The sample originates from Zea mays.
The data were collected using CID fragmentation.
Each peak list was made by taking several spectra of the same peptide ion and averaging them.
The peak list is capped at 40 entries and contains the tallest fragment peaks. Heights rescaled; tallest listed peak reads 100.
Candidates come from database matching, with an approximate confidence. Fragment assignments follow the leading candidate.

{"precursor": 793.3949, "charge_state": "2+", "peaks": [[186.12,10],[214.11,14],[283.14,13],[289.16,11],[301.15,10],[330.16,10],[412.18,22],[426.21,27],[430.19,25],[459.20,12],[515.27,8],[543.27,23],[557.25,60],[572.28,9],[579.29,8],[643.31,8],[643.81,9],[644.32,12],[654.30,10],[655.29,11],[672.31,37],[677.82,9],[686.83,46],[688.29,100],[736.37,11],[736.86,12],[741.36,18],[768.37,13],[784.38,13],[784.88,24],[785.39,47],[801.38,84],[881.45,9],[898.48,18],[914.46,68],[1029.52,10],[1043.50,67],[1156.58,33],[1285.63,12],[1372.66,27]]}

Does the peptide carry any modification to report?
None.

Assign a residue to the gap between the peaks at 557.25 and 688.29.
Observed difference: 131.04. Matching residue: methionine (M). Residue mass: 131.04.

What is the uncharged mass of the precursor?
1584.775 Da, the result of (m/z minus 1.00728) times 2.

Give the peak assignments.
186.12	a2
214.11	b2
283.14	b3-H2O
289.16	y2
301.15	b3
330.16	internal-SEL
412.18	b4-H2O
426.21	y3
430.19	b4
459.20	internal-SELE
515.27	a5
543.27	b5
557.25	y4
643.31	y10²⁺
643.81	y10²⁺ M+1
644.32	a6
654.30	b6-H2O
655.29	b6-NH3
672.31	b6
677.82	y11-H2O²⁺
686.83	y11²⁺
688.29	y5
736.37	y12²⁺
736.86	y12²⁺ M+1
768.37	b7-NH3
784.38	parent-H2O²⁺
784.88	parent-NH3²⁺
785.39	b7
801.38	y6
881.45	b8-NH3
898.48	b8
914.46	y7
1029.52	b9
1043.50	y8
1156.58	y9
1285.63	y10
1372.66	y11

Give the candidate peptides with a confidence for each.
NVSELELLMMHNR (secure, 99%)

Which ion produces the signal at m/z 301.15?
m/z 301.15 is identified as b3, representing the first 3 residues (NVS), charge 1+.

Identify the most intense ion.
Peak at m/z 688.29, assigned y5: the last 5 residues (MMHNR), charge 1+.